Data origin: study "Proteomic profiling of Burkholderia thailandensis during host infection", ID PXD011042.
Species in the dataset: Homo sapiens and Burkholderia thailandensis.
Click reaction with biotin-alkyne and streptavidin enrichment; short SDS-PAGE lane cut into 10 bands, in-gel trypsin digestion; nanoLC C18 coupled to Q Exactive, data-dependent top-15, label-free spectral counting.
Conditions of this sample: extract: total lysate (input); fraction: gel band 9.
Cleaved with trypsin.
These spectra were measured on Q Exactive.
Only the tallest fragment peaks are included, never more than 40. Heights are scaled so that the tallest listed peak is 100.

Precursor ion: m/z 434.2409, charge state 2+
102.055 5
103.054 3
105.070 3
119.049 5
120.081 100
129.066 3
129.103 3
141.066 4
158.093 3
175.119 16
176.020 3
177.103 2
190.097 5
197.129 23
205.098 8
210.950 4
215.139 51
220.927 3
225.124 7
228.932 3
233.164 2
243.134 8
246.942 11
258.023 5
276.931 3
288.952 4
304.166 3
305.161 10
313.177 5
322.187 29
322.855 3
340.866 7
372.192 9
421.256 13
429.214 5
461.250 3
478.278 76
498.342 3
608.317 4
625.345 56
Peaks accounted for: 175.119 is y1 +R, 322.187 is y2 +F, 421.256 is y3 +V, 478.278 is y4 +G, 625.345 is y5 +F, 313.177 is y5^2, 243.134 is b2 +EL, 158.093 is y1-17, 305.161 is y2-17, 461.250 is y4-17, 608.317 is y5-17, 225.124 is b2-18, 372.192 is b3-18, 429.214 is b4-18, 102.055 is a1, 215.139 is a2, 177.103 is int FG-28, 205.098 is int FG, 304.166 is int FGV, 120.081 is imm. F
Possible peptides:
  ELFGVFR [almost certain]
Chemical formula: C42H62N10O10
Mass error: +2.5 ppm
Explained intensity: 81%
Taxon: Burkholderia thailandensis
Order not shown by the fragments: E1-L2